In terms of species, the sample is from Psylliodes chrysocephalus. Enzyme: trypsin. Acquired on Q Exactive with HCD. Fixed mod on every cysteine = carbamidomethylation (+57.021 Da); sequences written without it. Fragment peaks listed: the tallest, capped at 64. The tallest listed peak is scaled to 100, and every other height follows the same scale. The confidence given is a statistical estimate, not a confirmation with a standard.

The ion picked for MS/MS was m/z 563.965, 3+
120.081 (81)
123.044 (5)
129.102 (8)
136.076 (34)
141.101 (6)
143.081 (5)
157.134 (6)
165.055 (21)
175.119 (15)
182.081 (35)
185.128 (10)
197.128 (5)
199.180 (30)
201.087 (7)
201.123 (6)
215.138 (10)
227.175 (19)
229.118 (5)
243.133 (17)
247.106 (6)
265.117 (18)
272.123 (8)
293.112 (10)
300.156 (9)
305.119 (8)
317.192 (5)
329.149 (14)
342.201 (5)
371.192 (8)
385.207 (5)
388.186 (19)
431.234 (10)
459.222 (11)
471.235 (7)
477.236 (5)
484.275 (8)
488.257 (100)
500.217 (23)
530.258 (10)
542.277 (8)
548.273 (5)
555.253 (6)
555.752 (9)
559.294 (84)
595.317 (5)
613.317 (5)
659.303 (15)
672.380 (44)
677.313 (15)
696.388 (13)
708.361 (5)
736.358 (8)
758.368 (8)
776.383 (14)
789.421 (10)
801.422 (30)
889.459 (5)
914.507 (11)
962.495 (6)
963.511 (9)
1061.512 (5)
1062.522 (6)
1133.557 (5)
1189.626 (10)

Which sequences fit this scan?
EYLAAEVLELAGNAAR (0.99)

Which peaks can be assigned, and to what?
{"175.12": "y1", "317.19": "y3", "431.23": "y4", "488.26": "y5", "559.29": "y6", "672.38": "y7", "801.42": "y8", "914.51": "y9", "293.11": "b2", "477.24": "b4", "548.27": "b5", "677.31": "b6", "776.38": "b7", "889.46": "b8", "471.24": "y5-NH3", "388.19": "b3-H2O", "459.22": "b4-H2O", "530.26": "b5-H2O", "659.30": "b6-H2O", "758.37": "b7-H2O", "265.12": "a2", "143.08": "int(AA)", "157.13": "int(LA-CO)", "185.13": "int(LA)", "201.09": "int(AE)", "201.12": "int(EV-CO)", "215.14": "int(LE-CO)", "229.12": "int(EV)", "243.13": "int(LE)", "272.12": "int(AAE)", "300.16": "int(AEV)", "342.20": "int(EVL)", "371.19": "int(AAEV)", "385.21": "int(LAAE)", "136.08": "Y immonium"}